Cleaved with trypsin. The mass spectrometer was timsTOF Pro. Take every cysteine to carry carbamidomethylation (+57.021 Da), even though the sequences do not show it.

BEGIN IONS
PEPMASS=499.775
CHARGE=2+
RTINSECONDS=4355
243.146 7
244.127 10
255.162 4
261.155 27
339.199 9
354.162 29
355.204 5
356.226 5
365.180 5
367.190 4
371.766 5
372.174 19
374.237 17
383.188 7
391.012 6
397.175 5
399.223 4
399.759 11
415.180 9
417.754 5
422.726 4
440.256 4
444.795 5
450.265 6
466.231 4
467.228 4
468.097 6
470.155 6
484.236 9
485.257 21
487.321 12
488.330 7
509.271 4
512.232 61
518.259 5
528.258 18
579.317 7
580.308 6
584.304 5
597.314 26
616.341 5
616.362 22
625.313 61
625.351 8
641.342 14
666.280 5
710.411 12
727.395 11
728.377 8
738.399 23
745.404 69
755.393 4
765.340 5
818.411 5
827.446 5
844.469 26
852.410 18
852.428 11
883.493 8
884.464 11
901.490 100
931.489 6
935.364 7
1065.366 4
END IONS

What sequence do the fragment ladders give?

Taking the precursor at m/z 499.775 with its charge of 2+, we get a neutral mass of 997.535 Da.

y series, reading in from the C-terminus, initial value water plus a proton (19.018):
y2 261.155: +242.137 = possibly E + L/I, or K + N
y3 374.237: +113.082 = L/I
y4 487.321: +113.084 = L/I
y5 616.362: +129.041 = E
y6 745.404: +129.042 = E
y7 844.469: +99.065 = V
y8 901.490: +57.021 = G
Delta mass, final y ion to intact peptide (MH+): 97.05 = P

b series, reading in from the N-terminus, initial value a proton (1.007):
b? 383.188: +382.181 = an unresolved gap
b? 512.232: +129.044 = E
b? 625.313: +113.081 = L/I
b? 738.399: +113.086 = L/I
(MH+ - H2O) less the final b ion: 242.13 = possibly E + L/I, or K + N

Together the steps give PGVEELL[gap 242.137], with each open stretch written as its mass. Read L as L or I.

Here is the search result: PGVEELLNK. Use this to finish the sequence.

242.137: NK, 242.138 by calculation
Peptide mass: 997.544 Da (calculated).

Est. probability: 99%
Ion assignments:
261.155	y(2)
374.237	y(3)
487.321	y(4)
616.362	y(5)
745.404	y(6)
844.469	y(7)
901.490	y(8)
383.188	b(4)
512.232	b(5)
625.313	b(6)
738.399	b(7)
243.146	y(2)-H2O
244.127	y(2)-NH3
356.226	y(3)-H2O
727.395	y(6)-H2O
728.377	y(6)-NH3
827.446	y(7)-NH3
884.464	y(8)-NH3
365.180	b(4)-H2O
484.236	a(5)
354.162	internal EEL-H2O
372.174	internal EEL
415.180	internal GVEE
485.257	internal EELL